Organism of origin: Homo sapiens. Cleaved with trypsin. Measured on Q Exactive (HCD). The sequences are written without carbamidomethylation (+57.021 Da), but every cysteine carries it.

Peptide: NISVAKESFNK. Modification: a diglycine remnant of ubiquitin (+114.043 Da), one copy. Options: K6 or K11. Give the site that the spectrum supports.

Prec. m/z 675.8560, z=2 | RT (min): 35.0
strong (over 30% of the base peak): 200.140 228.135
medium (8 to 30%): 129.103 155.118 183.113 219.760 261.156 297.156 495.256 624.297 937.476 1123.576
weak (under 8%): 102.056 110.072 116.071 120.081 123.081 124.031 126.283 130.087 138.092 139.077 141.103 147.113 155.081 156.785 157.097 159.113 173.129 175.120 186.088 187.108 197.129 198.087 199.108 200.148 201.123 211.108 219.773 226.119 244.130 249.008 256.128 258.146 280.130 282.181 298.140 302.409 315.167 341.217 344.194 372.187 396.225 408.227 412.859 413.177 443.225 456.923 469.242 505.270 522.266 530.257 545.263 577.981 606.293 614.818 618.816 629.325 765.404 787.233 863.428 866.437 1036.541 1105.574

The modification is located at K6, i.e. NISVAK[GG]ESFNK. K6 fits y1 at 147.113, y4 at 495.256 and y5 at 624.297; the alternative, K11, fails to.

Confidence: 0.99
Fragment ions:
* 200.140 = a2
* 228.135 = b2
* 1123.576 = y9
* 937.476 = y7
* 297.156 = b3-H2O
* 129.103 = y1-H2O
* 183.113 = IS-H2O internal
* 261.156 = y2
* 624.297 = y5
* 495.256 = y4
* 130.087 = y1-NH3
* 159.113 = SV-CO internal
* 1036.541 = y8
* 147.113 = y1
* 469.242 = y7^2
* 187.108 = SV internal
* 315.167 = b3
* 866.437 = y6
* 120.081 = immonium F
* 173.129 = IS-CO internal
* 201.123 = IS internal
* 211.108 = b2-NH3
* 606.293 = y5-H2O
* 258.146 = SVA internal
* 396.225 = b4-H2O
* 244.130 = y2-NH3
* 443.225 = AK[GG]E internal
* 1105.574 = y9-H2O
* 102.056 = immonium E
* 530.257 = AK[GG]ES internal
* 408.227 = y3
* 298.140 = b3-NH3
* 344.194 = K[GG]E-CO internal
* 372.187 = K[GG]E internal